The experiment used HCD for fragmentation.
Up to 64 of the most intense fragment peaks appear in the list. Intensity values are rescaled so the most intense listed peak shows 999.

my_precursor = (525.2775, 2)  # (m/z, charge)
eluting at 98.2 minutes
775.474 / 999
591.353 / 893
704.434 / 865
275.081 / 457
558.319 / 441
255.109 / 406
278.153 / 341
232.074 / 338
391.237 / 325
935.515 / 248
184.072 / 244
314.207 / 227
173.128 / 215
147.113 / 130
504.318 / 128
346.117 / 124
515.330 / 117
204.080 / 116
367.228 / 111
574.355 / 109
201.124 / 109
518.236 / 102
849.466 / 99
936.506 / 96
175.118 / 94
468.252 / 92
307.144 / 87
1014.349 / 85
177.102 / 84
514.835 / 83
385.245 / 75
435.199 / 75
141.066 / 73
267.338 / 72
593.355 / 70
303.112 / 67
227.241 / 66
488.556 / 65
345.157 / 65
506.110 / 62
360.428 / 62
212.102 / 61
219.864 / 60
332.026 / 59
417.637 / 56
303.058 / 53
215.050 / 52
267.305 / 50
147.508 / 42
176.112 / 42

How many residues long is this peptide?
It has 9 residues.

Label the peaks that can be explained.
147.113 [y1] | 278.153 [y2] | 391.237 [y3] | 504.318 [y4] | 591.353 [y5] | 704.434 [y6] | 775.474 [y7] | 468.252 [y8++] | 275.081 [b2] | 346.117 [b3] | 173.128 [internal IS-CO] | 201.124 [internal IS] | 204.080 [internal C(+57.02)A-CO] | 232.074 [internal C(+57.02)A] | 314.207 [internal ISI] | 345.157 [internal C(+57.02)AI] | 385.245 [internal AISI]

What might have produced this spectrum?
(+43.01)-AC(+57.02)AISILMK
Posterior probability: 99%
Runners-up: none

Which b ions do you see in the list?
b2 and b3.

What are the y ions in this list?
y1, y2, y3, y4, y5, y6, y7 and y8.

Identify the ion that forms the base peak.
m/z 775.474 is due to y7, that is, the last 7 residues (AISILMK), charge 1+.

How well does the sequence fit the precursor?
Calculated m/z 525.2777 implies an error of -0.5 ppm.